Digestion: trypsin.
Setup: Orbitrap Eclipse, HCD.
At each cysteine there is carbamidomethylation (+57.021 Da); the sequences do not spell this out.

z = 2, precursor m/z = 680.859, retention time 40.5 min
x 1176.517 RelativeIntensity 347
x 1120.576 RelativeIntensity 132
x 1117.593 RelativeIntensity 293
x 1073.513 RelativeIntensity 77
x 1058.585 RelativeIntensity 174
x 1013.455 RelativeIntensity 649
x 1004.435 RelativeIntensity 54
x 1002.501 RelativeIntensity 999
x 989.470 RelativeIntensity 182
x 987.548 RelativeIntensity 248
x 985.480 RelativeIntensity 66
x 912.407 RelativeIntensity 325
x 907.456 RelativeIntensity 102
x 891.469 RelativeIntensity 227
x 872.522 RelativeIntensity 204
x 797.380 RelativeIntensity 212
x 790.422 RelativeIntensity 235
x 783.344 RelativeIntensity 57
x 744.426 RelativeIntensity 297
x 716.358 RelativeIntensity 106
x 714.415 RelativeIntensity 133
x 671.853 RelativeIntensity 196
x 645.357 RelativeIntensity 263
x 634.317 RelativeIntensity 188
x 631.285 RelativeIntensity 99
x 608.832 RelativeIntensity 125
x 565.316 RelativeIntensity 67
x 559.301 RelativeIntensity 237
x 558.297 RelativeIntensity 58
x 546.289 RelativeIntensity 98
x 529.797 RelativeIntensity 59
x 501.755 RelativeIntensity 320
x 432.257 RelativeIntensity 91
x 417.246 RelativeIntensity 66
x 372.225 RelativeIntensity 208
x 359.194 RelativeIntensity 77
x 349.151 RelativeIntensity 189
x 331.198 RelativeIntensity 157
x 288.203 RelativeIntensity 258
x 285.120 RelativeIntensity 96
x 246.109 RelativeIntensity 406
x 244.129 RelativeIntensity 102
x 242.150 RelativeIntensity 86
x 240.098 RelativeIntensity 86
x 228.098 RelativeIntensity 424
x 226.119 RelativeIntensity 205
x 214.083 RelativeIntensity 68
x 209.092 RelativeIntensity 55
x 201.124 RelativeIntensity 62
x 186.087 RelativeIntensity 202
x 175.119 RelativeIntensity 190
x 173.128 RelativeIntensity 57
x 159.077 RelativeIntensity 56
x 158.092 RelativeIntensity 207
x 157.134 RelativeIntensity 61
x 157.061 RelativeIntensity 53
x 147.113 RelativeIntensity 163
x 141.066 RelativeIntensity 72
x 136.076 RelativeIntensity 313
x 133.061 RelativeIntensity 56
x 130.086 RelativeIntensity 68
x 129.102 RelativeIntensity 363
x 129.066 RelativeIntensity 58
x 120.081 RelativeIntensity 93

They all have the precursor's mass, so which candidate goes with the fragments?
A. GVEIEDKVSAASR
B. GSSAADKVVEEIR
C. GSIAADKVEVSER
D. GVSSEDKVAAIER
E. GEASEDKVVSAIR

B, which is GSSAADKVVEEIR. b and y ions with a match: 1 for A, 14 for B, 2 for C, 5 for D and 3 for E.

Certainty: confident, 99%
Fragment annotation:
158.092  y1-NH3+
175.119  y1+
214.083  b3-H2O+
228.098  int(SSA-H2O)
246.109  int(SSA)
285.120  b4-H2O+
288.203  y2+
417.246  y3+
529.797  y9++
546.289  y4+
565.316  y10++
608.832  y11++
645.357  y5+
671.853  parent-H2O++
716.358  b8+
744.426  y6+
872.522  y7+
987.548  y8+
1058.585  y9+
1073.513  b11+